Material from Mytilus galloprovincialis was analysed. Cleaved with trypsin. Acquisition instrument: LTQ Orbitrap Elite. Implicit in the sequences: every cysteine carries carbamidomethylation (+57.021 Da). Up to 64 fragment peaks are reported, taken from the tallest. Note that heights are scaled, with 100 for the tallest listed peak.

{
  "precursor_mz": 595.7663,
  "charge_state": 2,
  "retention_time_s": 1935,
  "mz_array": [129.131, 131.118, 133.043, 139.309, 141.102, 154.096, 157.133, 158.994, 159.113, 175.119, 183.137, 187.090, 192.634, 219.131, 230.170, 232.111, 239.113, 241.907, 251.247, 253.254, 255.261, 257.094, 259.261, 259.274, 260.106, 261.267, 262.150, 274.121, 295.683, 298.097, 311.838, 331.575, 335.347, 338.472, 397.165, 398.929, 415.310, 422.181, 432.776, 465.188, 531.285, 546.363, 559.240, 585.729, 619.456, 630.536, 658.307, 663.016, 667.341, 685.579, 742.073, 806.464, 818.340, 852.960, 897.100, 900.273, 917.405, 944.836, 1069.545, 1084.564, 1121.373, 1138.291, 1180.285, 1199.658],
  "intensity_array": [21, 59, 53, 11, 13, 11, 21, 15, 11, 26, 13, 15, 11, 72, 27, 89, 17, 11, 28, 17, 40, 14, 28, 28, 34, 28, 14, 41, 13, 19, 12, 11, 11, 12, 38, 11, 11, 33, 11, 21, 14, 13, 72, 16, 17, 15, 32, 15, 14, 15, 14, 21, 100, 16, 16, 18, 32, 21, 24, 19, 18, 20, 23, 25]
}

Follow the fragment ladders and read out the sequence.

The precursor m/z of 595.7663 at charge 2+ translates to a neutral mass of 1189.518 Da.

The y ions, taken from the C-terminus, build up from water plus a proton (19.018):
y1 175.119: +156.101 = R
y2 262.150: +87.031 = S
y3 422.181: +160.031 = C(+57.02)
y4 559.240: +137.059 = H
y5 658.307: +99.067 = V
y6 818.340: +160.033 = C(+57.02)
y7 917.405: +99.065 = V
MH+ - last y ion: 273.12 = a gap consistent with C(+57.02) + L/I, or S + W

These singly charged ions give only part of the sequence: <gap 273.12>VCVHCSR.

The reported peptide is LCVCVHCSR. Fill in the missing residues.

The gap of 273.12 is LC[+57.0215], calculated 273.115.
Whole peptide: calculated 1189.515 Da, measured 1189.518.

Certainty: very high
Peak annotations:
  133.043 Imm-C(cam)
  175.119 y1
  262.150 y2
  274.121 b2
  397.165 int. CVH
  422.181 y3
  465.188 b7 2+
  559.240 y4
  658.307 y5
  818.340 y6
  917.405 y7